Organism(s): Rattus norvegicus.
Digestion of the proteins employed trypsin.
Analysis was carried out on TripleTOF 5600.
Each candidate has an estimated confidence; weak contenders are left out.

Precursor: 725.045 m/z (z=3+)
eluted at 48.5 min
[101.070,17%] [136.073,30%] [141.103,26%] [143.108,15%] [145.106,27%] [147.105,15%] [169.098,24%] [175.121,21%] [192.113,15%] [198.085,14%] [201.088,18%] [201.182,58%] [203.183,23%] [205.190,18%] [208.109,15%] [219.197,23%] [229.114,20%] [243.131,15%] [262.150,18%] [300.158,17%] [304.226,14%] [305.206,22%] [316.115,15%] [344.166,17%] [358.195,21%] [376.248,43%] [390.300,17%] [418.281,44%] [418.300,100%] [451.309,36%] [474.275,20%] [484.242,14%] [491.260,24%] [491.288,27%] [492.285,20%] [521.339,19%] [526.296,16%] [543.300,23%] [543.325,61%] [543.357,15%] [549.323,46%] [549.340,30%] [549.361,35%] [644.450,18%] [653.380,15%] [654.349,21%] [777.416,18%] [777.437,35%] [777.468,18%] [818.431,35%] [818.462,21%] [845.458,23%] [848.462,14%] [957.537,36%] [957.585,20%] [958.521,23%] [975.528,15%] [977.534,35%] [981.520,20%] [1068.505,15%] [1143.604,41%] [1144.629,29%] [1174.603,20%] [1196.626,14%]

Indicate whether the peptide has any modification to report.
Yes, record an iTRAQ 8-plex tag on the N-terminus.

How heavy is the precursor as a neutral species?
2172.113 Da, the result of (m/z minus 1.00728) times 3.

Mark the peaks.
y1 +R (175.12), y2 +S (262.15), y5 +PAI (543.33), y7 +FQ (818.46), y8 +Y (981.52), y8 2+ (491.26), y10 +QS (1196.63), b1 +[iTRAQ8plex]-L (418.30), b2 +M (549.34), b4 +ID (777.44), b6 +AE (977.53), y5-NH3 (526.30), y6-H2O (653.38), y6-NH3 (654.35), b8-H2O (1174.60), a1 (390.30), a2 (521.34), int(IDA) (300.16), int(DAE) (316.12), Q immonium (101.07), Y immonium (136.07)

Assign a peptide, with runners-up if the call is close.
{"[iTRAQ8plex]-LMIDAEQSYFQPAISR": 0.99}